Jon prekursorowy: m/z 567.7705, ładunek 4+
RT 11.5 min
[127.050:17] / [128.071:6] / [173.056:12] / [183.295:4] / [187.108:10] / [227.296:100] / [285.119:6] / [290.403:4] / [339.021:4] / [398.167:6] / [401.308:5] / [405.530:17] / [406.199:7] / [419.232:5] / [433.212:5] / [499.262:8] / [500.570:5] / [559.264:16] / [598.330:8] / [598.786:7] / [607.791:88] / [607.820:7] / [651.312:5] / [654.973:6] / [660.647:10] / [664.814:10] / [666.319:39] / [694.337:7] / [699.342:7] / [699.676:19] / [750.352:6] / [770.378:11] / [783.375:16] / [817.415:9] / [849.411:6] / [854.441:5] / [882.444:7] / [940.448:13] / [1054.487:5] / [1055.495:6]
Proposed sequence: GDVGIRGDP(ox)GNPGQDSQERGP(ox)K, doubtful, 35%
Neutral mass: 2267.053 Da
Peak annotations: 173.056 is b2, 285.119 is internal P(ox)GN, 398.167 is internal PGQD, 405.530 is y11^3, 433.212 is b9-18^2, 559.264 is y10^2, 598.330 is b6, 598.786 is y11-18^2, 607.791 is y11^2, 664.814 is y12^2, 666.319 is y19^3, 699.342 is y20^3, 770.378 is b8, 817.415 is y7, 940.448 is b10, 1054.487 is b11, 1055.495 is b11 isotope

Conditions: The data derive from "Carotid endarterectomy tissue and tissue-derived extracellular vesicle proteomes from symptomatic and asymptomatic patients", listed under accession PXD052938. The specimen is from Homo sapiens. Enzyme: trypsin. The instrument was Orbitrap Exploris 480, and the fragmentation method was HCD.